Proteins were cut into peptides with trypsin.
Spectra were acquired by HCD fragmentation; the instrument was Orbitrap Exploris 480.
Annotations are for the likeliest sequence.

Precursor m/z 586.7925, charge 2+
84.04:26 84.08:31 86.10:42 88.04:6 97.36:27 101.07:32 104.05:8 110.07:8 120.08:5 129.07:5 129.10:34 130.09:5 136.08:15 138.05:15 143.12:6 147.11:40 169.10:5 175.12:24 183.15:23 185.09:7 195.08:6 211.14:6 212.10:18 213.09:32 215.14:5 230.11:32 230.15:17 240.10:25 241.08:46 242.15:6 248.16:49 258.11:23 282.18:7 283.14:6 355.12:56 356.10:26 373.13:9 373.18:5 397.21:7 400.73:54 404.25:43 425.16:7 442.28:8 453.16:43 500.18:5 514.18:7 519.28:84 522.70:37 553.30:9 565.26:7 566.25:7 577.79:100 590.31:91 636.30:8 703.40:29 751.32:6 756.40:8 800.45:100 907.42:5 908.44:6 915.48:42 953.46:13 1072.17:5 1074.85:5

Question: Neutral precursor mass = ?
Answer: (m/z − 1.00728) × 2 = 1171.570 Da.

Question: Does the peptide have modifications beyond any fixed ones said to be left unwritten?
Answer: Yes. Mods: deamidation on N7.

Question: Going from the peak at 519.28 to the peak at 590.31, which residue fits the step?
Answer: Spacing 71.03 -> alanine (A), residue mass 71.04.

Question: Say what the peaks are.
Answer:
| m/z | ion |
|---|---|
| 800.45 | y8 |
| 577.79 | p-H2O²⁺ |
| 590.31 | y6 |
| 519.28 | y5 |
| 355.12 | b3-H2O |
| 400.73 | y8²⁺ |
| 248.16 | y2 |
| 241.08 | b2-NH3 |
| 404.25 | y4 |
| 453.16 | b4-NH3 |
| 86.10 | Imm-L/I |
| 915.48 | y9 |
| 147.11 | y1 |
| 129.10 | y1-H2O |
| 101.07 | a1 |
| 230.11 | a2 |
| 213.09 | internal-DP |
| 84.08 | Imm-K-NH3 |
| 703.40 | y7 |
| 84.04 | Imm-E-H2O |
| 240.10 | b2-H2O |
| 258.11 | b2 |
| 183.15 | internal-PL-CO |
| 230.15 | y2-H2O |
| 553.30 | internal-PLAN[Deamidated]GV |
| 373.13 | b3 |
| 636.30 | b6-H2O |
| 185.09 | internal-DP-CO |
| 565.26 | b5-H2O |
| 282.18 | internal-PLA |
| 397.21 | internal-DPLA |
| 566.25 | b5-NH3 |
| 751.32 | b7-H2O |
| 88.04 | Imm-D |
| 211.14 | internal-PL |
| 907.42 | b9-H2O |
| 130.09 | y1-NH3 |

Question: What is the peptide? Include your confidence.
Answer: QEDPLAN[Deamidated]GVTK, 99%

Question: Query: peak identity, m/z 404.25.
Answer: m/z 404.25 is labelled y4, which refers to the last 4 residues (GVTK), charge 1+.